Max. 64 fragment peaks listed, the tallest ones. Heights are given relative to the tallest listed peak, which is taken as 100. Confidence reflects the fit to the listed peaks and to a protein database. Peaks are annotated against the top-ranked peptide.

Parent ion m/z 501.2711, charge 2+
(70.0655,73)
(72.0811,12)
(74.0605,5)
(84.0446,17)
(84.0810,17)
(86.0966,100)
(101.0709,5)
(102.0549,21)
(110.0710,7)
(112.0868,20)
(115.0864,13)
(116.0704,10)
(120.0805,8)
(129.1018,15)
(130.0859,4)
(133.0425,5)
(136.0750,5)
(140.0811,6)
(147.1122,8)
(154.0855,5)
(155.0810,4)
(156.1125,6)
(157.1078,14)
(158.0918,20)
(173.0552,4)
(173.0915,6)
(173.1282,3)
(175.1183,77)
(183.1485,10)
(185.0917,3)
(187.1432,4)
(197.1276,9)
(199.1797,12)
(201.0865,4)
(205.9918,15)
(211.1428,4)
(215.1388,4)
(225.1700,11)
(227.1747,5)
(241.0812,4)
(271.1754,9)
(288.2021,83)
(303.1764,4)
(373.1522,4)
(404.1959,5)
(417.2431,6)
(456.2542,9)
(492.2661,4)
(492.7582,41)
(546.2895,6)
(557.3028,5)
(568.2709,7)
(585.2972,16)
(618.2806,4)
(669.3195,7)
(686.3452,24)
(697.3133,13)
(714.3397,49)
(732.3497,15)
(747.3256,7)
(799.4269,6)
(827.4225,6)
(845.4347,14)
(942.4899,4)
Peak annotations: y1 = 175.1183, y2 = 288.2021, y3 = 417.2431, y4 = 546.2895, b4 = 456.2542, b5 = 585.2972, b6 = 714.3397, b7 = 827.4225, y1-H2O = 157.1078, y1-NH3 = 158.0918, y2-NH3 = 271.1754, b5-NH3 = 568.2709, b6-NH3 = 697.3133, a1 = 102.0549, a5 = 557.3028, a6 = 686.3452, a7 = 799.4269, prec-H2O++ = 492.2661, prec-NH3++ = 492.7582, E-H2O immonium = 84.0446, L/I immonium = 86.0966, R-NH3 immonium = 112.0868
Interpretation: [Acetyl]-SRLGEELR
Est. probability: 80%
Runners-up: anything else, probability 20%

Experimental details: Species of origin: Mus musculus. Experimental condition: genotype: wild type; treatment: anti-MCCA antibody pull-down. The protein sample was treated with trypsin for digestion. The instrument was Q Exactive, and the fragmentation method was HCD.